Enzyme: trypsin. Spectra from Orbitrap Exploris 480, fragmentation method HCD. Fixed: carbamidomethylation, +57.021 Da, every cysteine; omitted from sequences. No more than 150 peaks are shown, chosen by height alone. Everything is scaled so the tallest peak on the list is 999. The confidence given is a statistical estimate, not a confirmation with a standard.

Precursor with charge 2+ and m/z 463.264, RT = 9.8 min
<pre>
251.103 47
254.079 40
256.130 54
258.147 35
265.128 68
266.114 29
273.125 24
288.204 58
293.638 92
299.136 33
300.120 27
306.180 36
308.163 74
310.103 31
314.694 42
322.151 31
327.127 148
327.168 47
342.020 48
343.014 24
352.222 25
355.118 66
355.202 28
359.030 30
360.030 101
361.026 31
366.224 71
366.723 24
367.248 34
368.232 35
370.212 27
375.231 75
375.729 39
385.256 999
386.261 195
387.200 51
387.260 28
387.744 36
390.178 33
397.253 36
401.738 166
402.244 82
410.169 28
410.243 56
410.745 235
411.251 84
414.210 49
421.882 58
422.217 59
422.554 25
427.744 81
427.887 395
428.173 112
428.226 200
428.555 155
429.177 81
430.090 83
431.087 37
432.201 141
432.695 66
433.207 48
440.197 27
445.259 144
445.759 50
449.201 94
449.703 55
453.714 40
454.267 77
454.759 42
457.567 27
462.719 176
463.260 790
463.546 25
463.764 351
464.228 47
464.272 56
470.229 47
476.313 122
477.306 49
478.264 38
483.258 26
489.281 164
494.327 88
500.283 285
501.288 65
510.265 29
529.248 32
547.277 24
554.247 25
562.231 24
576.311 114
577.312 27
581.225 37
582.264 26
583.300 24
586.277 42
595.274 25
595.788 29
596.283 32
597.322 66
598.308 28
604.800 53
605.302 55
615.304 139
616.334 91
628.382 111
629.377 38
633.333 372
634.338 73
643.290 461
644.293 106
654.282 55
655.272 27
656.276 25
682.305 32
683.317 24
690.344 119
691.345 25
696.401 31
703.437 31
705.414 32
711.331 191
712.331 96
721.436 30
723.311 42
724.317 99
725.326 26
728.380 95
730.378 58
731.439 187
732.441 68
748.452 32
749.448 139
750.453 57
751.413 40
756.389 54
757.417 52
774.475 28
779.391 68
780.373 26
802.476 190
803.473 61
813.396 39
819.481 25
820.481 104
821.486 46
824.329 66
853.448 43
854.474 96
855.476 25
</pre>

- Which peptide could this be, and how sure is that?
  APERSPLR
Chance of being right: 98%
Other contenders: none in contention

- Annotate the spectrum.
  [(288.204, "y2"), (306.180, "y5-NH3^2"), (314.694, "y5^2"), (368.232, "y3-NH3"), (370.212, "y6-H2O^2"), (385.256, "y3"), (386.261, "y3+i"), (387.260, "y3+2i"), (427.744, "y7^2"), (454.267, "parent-H2O^2"), (454.759, "parent-NH3^2"), (463.260, "parent^2"), (463.764, "parent^2+i"), (628.382, "y5"), (751.413, "b7"), (757.417, "y6"), (854.474, "y7"), (855.476, "y7+i")]

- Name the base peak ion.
  The m/z 385.256 peak is y3, meaning the last 3 residues (PLR), charge 1+.